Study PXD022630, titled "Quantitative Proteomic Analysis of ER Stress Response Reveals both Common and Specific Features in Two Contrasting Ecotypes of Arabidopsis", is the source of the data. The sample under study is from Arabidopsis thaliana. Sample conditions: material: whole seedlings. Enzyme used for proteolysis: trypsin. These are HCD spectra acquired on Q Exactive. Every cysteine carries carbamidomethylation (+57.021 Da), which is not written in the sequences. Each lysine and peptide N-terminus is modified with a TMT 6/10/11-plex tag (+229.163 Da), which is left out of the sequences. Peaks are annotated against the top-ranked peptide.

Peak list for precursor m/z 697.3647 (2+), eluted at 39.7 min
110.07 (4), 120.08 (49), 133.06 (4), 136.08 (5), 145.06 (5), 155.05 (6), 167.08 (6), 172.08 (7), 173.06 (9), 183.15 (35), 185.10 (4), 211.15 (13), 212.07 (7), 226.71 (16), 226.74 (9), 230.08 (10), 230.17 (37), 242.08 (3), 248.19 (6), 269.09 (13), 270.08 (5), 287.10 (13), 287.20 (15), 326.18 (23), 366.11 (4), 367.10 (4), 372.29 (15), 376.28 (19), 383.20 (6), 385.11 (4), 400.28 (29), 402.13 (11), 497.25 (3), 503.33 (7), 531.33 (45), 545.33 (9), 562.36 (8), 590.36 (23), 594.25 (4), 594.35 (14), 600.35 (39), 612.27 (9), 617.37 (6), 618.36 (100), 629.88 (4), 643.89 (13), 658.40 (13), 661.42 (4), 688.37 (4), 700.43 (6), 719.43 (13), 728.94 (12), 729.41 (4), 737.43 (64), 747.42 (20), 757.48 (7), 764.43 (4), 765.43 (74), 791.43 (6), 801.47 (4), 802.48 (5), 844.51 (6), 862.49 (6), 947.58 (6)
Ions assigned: 133.06 [y1], 287.20 [b1], 400.28 [b2], 531.33 [b3], 618.36 [b4], 765.43 [b5], 862.49 [b6], 230.08 [y2-17], 287.10 [y3-17], 402.13 [y4-17], 612.27 [y6-17], 600.35 [b4-18], 747.42 [b5-18], 372.29 [a2], 503.33 [a3], 590.36 [a4], 737.43 [a5], 145.06 [int DG-28], 172.08 [int GN], 173.06 [int DG], 183.15 [int PL-28], 211.15 [int PL], 326.18 [int PLD], 383.20 [int PLDG], 497.25 [int PLDGN], 120.08 [F immonium], 230.17 [whole tag]
Candidate: GLMSFPLDGNN (very high, 99%)
Modified residues: only the fixed ones
Molecular formula: C58[13C]4H97N14[15N]O19S
Error: +17.1 ppm
Matched intensity: 72%
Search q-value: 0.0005
Specificity: one end was not made by the enzyme